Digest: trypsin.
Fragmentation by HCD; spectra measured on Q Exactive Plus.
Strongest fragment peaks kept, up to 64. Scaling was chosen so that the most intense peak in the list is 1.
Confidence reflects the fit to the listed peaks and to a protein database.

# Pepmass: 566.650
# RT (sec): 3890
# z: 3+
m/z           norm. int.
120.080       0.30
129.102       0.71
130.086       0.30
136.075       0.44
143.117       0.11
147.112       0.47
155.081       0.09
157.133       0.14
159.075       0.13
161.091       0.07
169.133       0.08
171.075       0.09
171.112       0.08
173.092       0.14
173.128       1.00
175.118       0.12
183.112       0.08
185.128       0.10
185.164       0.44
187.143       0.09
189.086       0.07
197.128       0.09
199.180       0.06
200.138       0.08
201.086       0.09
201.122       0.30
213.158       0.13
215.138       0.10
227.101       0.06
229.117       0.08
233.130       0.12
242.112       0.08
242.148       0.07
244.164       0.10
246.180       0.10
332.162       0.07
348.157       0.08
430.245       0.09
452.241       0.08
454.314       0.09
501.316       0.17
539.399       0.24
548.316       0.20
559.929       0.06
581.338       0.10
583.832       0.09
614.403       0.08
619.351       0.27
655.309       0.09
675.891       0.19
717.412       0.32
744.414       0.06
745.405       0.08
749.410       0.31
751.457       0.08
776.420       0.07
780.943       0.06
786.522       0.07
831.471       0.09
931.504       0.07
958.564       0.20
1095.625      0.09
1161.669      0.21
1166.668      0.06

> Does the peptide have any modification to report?
Yes; oxidation on M3 and deamidation on N9.

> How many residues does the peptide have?
16 residues.

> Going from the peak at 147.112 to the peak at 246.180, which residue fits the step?
Delta = 99.068; match: valine (V) (residue mass 99.068).

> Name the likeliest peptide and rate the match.
#1 TVM[Oxidation]IAAHGN[Deamidated]SLRAIVK (0.95)

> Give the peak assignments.
m/z 129.102: y1-H2O
m/z 130.086: y1-NH3
m/z 147.112: y1
m/z 173.128: a2
m/z 183.112: b2-H2O
m/z 201.122: b2
m/z 246.180: y2
m/z 332.162: M[Oxidation]IA internal
m/z 348.157: b3
m/z 454.314: LRAI internal
m/z 548.316: y10++
m/z 583.832: y11++
m/z 619.351: y12++
m/z 675.891: y13++
m/z 717.412: y14-CH4SO++
m/z 749.410: y14++
m/z 776.420: b15++
m/z 786.522: y7
m/z 958.564: y9
m/z 1095.625: y10
m/z 1166.668: y11

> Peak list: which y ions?
y1, y2, y7, y9, y10, y11, y12, y13 and y14.

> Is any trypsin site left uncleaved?
Missed sites: 1, after R12.

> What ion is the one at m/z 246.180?
Peak m/z 246.180 -> y2: the last 2 residues (VK), charge 1+.